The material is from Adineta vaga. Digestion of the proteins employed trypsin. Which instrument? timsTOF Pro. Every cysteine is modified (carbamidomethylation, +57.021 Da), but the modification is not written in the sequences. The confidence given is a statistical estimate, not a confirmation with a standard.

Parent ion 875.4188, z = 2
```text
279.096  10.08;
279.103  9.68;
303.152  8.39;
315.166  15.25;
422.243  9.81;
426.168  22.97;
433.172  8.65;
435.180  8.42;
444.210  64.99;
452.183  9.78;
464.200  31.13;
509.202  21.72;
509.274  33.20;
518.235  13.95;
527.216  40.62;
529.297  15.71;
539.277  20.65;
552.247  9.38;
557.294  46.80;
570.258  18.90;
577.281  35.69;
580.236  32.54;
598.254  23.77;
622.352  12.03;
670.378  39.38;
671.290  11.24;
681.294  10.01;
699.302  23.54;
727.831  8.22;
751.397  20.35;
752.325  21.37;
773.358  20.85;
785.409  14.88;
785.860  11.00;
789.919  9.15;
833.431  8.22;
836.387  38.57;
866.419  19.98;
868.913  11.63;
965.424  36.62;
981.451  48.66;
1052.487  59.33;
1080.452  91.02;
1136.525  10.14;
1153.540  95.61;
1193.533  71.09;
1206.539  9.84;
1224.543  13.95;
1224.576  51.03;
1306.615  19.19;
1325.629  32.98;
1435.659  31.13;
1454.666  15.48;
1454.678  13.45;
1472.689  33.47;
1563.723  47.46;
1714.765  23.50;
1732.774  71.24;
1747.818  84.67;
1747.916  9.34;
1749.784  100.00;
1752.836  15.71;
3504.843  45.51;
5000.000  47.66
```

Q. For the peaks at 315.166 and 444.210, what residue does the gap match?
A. Here the gap is 129.044, a match for glutamate (E) with its residue mass of 129.043.

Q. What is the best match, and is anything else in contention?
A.
* SVQELIDECVIDDSK [0.99]

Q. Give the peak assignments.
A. 464.20 y(4), 577.28 y(5), 836.39 y(7), 965.42 y(8), 1080.45 y(9), 1193.53 y(10), 1306.62 y(11), 1435.66 y(12), 1563.72 y(13), 315.17 b(3), 444.21 b(4), 557.29 b(5), 670.38 b(6), 785.41 b(7), 773.36 y(13)-H2O^2+, 539.28 b(5)-H2O, 529.30 a(5), 866.42 p-H2O^2+
Likely interfering peptide: YDFTATADDELSFQK [z=2] - 279.10 b(2), 422.24 y(3), 426.17 b(3), 509.27 y(4), 527.22 b(4), 598.25 b(5), 622.35 y(5), 699.30 b(6), 751.40 y(6), 981.45 y(8), 1052.49 y(9), 1153.54 y(10), 1224.58 y(11), 1325.63 y(12), 1472.69 y(13)